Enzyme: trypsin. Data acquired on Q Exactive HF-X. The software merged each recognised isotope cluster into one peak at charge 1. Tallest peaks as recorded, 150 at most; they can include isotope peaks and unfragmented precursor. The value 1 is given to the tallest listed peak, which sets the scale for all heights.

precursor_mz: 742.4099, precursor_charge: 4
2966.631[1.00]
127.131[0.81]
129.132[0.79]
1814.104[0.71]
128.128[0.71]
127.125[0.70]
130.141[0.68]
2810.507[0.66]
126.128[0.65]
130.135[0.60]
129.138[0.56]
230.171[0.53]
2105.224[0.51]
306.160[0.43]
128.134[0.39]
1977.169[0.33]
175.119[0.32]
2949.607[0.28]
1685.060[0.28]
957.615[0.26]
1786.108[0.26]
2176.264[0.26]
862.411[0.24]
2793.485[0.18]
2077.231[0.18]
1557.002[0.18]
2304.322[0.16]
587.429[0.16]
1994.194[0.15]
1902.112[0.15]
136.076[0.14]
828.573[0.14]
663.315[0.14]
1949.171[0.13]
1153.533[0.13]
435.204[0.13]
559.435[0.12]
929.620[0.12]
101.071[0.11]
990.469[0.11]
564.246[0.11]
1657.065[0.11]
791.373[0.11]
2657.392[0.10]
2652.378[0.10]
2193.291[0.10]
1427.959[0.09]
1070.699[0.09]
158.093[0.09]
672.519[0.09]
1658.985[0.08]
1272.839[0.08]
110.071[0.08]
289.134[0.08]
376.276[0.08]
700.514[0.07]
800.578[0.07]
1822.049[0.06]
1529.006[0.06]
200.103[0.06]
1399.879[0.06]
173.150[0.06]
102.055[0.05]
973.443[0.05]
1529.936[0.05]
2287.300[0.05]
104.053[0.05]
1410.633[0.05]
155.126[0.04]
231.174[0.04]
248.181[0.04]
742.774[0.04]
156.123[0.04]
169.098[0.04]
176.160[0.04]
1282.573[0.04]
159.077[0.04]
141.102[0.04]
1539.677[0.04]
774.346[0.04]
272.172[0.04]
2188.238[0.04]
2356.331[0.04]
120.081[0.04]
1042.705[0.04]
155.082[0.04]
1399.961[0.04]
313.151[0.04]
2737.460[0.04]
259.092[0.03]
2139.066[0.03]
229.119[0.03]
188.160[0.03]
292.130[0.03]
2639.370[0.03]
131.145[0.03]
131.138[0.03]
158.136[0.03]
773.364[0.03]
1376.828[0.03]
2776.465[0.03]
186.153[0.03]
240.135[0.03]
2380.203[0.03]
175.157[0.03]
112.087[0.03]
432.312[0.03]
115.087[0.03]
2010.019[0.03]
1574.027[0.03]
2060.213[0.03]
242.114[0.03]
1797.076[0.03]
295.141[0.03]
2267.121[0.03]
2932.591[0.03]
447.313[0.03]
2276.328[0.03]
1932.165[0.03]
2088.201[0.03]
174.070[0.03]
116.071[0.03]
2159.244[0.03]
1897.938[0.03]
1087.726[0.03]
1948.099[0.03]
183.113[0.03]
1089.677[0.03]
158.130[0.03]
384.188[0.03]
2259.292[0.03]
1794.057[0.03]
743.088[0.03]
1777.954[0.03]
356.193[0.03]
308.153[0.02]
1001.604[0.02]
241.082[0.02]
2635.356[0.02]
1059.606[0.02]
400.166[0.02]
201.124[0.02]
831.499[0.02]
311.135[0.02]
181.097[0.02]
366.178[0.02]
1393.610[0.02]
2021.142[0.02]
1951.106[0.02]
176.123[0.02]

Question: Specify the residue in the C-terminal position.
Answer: R = arginine.

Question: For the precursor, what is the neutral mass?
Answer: Take the m/z, subtract 1.00728, multiply what remains by 4, and you get 2965.610 Da.

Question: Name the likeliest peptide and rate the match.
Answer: (tmt)-K(tmt)LQEIK(tmt)EQEYQAQVEEMR [99%]

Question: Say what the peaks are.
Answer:
175.119	y1
306.160	y2
435.204	y3
564.246	y4
663.315	y5
791.373	y6
862.411	y7
990.469	y8
1153.533	y9
1282.573	y10
1410.633	y11
1539.677	y12
2010.019	y14
2139.066	y15
2267.121	y16
2380.203	y17
587.429	b1
700.514	b2
828.573	b3
957.615	b4
1070.699	b5
1427.959	b6
1557.002	b7
1685.060	b8
1814.104	b9
1977.169	b10
2105.224	b11
2176.264	b12
2304.322	b13
158.093	y1-NH3
289.134	y2-NH3
773.364	y6-H2O
774.346	y6-NH3
973.443	y8-NH3
1393.610	y11-NH3
1797.076	b9-NH3
2088.201	b11-NH3
2159.244	b12-NH3
2287.300	b13-NH3
559.435	a1
672.519	a2
800.578	a3
929.620	a4
1042.705	a5
1399.961	a6
1529.006	a7
1657.065	a8
1786.108	a9
1949.171	a10
2077.231	a11
2276.328	a13
2966.631	p
200.103	int(QA)
201.124	int(VE-CO)
229.119	int(VE)
241.082	int(EE-H2O)
259.092	int(EE)
292.130	int(YQ)
101.071	imm(Q)
102.055	imm(E)
104.053	imm(M)
112.087	imm(R-NH3)
136.076	imm(Y)
230.171	intact tag
126.128	reporter ion
127.125	reporter ion
127.131	reporter ion
128.128	reporter ion
128.134	reporter ion
129.132	reporter ion
129.138	reporter ion
130.135	reporter ion
130.141	reporter ion
131.138	reporter ion
131.145	reporter ion
176.123	y1 isotope
231.174	intact tag isotope

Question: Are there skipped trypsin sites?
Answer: 2 missed: after K1 and K6.